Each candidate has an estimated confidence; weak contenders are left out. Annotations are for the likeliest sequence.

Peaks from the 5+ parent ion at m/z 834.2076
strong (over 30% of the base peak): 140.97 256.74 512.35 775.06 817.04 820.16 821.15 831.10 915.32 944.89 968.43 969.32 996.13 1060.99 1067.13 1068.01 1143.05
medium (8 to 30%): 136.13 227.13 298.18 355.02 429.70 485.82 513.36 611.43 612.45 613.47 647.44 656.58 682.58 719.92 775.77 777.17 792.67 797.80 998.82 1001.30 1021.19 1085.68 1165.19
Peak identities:
ion	m/z
y4	512.35
y4^2	256.74
y5	611.43
y7^2	429.70
y8^2	485.82
y9	1085.68
y24^3	915.32
b3	298.18
b12^2	656.58
a2	140.97
b12-H2O^2 or b18^3	647.44
y20^3 or b14^2	777.17
Imm-Y	136.13
y4 M+1	513.36
Candidate sequences:
1. APEPNNHTEYASIETGKVPRPEDTLTYADLDMVHLSR (90%)
Theoretical neutral mass: 4166.0015 Da
Bond coverage: 8 of 36
Order taken from the database: A1-E3, P4-S12, E14-A28, D31-M32, H34-R37

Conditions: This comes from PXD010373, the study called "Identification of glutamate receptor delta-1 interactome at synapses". Species sampled: Mus musculus. Conditions of this sample: strain: Swiss; material: brain synaptic membrane fraction; time: postnatal day 15; extract: immunoprecipitation, on-bead tryptic digest. Enzyme used for proteolysis: trypsin. Instrument = Orbitrap Fusion Lumos; fragmentation = HCD. Expect fragment mass errors of up to 0.5 m/z.